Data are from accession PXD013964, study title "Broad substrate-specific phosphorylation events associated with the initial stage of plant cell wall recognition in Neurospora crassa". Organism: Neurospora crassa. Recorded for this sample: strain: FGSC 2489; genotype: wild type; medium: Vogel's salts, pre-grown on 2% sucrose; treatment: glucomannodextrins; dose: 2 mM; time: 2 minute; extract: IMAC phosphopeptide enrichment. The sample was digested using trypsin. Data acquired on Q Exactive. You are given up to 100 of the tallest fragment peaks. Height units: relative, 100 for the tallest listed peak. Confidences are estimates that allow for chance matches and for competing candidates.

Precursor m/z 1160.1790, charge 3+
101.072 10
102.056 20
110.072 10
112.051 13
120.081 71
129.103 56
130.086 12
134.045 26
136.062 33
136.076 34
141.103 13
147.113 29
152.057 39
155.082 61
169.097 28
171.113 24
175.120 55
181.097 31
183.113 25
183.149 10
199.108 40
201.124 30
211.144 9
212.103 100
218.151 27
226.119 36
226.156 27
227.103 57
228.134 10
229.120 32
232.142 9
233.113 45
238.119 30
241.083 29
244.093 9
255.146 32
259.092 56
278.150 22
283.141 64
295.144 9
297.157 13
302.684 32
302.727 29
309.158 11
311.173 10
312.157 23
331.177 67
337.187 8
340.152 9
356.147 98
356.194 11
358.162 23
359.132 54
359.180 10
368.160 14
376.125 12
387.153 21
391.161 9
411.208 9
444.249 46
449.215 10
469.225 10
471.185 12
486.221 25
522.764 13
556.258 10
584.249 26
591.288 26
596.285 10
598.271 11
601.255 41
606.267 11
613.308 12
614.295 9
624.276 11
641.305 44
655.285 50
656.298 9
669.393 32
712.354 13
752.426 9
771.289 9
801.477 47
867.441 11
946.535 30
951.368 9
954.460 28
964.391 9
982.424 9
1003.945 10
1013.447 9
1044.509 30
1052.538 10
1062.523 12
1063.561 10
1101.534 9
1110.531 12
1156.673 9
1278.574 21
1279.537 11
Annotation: y1 +K at 147.113; y2 +A at 218.151; y4 +PE at 444.249; y6 +PK at 669.393; y9 +PPT(ph) at 1044.509; y9++ at 522.764; b2 +KP at 226.156; y1-H2O at 129.103; y1-NH3 at 130.086; y2-NH3 at 201.124; y7-H3PO4 at 752.426; y9-H3PO4 at 946.535; y11-H3PO4 at 1156.673; immonium Q at 101.072; immonium E at 102.056; immonium F at 120.081
Best hit: KPALEDEDS(ph)DVEFQDAPEEPIPPT(ph)PKPEAK
Assignment confidence: fairly confident
Mods: phosphorylation on S9 and phosphorylation on T24
Molecular formula: C146H226N34O60P2
Theoretical neutral mass: 3477.5154 Da
Error: -0.1 ppm
Intensity explained: 18%
Source protein: DNA topoisomerase 2 (NCU06338, V5IMJ3)
Residues: 1578-1607
Species: Neurospora crassa
Observed mass: 3477.515 Da